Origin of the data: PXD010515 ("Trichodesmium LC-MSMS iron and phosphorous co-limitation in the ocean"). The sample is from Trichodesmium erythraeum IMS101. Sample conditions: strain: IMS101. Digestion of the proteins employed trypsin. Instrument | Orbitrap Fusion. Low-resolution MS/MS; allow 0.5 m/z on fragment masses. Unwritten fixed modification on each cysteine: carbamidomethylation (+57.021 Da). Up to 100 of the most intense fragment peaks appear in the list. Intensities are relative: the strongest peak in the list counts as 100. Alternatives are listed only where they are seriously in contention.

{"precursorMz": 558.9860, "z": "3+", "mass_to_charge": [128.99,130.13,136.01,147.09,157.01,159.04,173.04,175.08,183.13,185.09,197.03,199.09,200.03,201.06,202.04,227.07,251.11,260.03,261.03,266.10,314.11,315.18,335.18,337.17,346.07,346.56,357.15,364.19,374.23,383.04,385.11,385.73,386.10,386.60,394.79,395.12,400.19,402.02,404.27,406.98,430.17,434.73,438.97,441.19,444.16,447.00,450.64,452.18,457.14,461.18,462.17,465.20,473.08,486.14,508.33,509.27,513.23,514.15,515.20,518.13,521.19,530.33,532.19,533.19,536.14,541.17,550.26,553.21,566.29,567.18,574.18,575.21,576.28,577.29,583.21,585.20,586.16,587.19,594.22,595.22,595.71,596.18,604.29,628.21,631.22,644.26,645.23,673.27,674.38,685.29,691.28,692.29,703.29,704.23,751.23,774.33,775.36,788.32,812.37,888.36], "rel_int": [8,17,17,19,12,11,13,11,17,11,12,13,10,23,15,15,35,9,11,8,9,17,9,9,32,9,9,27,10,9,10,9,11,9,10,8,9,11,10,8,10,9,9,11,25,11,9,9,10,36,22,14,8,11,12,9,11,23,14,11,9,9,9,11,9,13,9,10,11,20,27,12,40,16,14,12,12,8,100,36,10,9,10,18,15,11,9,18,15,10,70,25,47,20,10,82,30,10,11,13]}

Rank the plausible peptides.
{"IHLTEPPIAEISNLK": 0.99}

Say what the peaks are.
{"147.09": "y1", "260.03": "y2", "374.23": "y3", "461.18": "y4", "574.18": "y5", "703.29": "y6", "774.33": "y7", "251.11": "b2", "364.19": "b3", "465.20": "b4", "594.22": "b5", "691.28": "b6", "788.32": "b7", "394.79": "b7++", "128.99": "y1-H2O", "357.15": "y3-NH3", "685.29": "y6-H2O", "576.28": "b5-H2O", "673.27": "b6-H2O", "346.07": "b6++ or b3-H2O", "444.16": "y8++ or y4-NH3", "575.21": "y5 iso1", "577.29": "b5-H2O iso1", "595.22": "b5 iso1", "692.29": "b6 iso1", "704.23": "y6 iso1", "775.36": "y7 iso1"}